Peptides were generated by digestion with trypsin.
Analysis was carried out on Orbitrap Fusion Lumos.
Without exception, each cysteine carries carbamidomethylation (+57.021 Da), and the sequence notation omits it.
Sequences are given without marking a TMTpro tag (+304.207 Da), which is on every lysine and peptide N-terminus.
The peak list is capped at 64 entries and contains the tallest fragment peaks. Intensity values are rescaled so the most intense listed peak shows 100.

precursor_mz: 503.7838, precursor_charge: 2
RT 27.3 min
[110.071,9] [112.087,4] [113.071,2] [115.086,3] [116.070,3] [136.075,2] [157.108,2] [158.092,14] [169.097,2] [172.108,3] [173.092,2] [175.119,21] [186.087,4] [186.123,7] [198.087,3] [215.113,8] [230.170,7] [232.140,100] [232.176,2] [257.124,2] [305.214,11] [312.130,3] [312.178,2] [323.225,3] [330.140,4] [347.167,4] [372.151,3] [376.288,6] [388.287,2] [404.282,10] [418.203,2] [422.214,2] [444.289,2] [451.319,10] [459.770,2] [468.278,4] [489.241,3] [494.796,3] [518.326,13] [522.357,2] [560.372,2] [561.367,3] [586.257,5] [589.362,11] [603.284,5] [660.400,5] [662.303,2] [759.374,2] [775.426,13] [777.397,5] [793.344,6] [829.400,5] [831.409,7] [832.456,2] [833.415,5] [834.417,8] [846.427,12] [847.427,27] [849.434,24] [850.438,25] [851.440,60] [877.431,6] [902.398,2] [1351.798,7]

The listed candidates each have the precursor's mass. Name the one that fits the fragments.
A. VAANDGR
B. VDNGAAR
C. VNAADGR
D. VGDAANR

C, i.e. VNAADGR.

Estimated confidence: firm, 99%
Marked peaks: 112.09 is imm. R-NH3, 157.11 is y1-H2O, 158.09 is y1-NH3, 175.12 is y1, 186.09 is NA internal, 215.11 is y2-NH3, 232.14 is y2, 257.12 is NAA internal, 305.21 is intact tag, 330.14 is y3-NH3, 347.17 is y3, 372.15 is NAAD internal, 376.29 is a1, 404.28 is b1, 418.20 is y4, 489.24 is y5, 518.33 is b2, 561.37 is a3, 586.26 is y6-NH3, 589.36 is b3, 603.28 is y6, 660.40 is b4, 775.43 is b5